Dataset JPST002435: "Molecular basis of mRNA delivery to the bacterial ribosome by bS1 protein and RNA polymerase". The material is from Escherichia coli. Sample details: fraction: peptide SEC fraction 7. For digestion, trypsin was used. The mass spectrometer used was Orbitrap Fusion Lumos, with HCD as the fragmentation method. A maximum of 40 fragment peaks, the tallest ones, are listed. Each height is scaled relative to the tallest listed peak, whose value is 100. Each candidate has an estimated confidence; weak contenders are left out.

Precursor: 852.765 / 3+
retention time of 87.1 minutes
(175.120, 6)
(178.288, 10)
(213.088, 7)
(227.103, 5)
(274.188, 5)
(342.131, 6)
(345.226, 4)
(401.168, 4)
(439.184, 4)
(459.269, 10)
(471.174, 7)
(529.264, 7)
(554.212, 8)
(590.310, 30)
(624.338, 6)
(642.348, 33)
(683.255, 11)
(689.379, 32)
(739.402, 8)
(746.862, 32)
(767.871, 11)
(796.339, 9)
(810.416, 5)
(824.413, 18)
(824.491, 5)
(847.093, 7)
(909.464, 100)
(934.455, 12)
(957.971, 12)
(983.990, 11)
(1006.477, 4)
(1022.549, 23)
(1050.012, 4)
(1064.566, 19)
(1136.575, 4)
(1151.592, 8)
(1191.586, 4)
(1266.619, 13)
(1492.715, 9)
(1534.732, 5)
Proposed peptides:
1. ADVDKLPIPDPEDELGYVMNAVR (0.99)
Modifications: none | Chemical formula: C112H178N28O38S | Backbone bonds with an ion: 15 of 22 | Neutral mass: 2555.273 Da | Residues whose order the peaks leave open: A1-D4, I8-D10, P11-E12, G16-Y17
Fragment assignments: 175.120 (y1) | 213.088 (internal-PD) | 227.103 (internal-PE) | 274.188 (y2) | 342.131 (internal-DPE) | 345.226 (y3) | 401.168 (b4) | 439.184 (internal-PDPE) | 459.269 (y4) | 471.174 (internal-PEDE) | 529.264 (b5) | 554.212 (internal-PDPED) | 590.310 (y5) | 624.338 (b6-H2O) | 642.348 (b6) | 683.255 (internal-PDPEDE) | 689.379 (y6) | 739.402 (b7) | 746.862 (y13²⁺) | 767.871 (b14²⁺) | 824.413 (b15²⁺) | 847.093 (precursor-NH3³⁺) | 909.464 (y8) | 934.455 (b17²⁺) | 957.971 (y17²⁺) | 983.990 (b18²⁺) | 1022.549 (y9) | 1064.566 (b10) | 1151.592 (y10) | 1191.586 (b22²⁺) | 1266.619 (y11) | 1492.715 (y13) | 1534.732 (b14)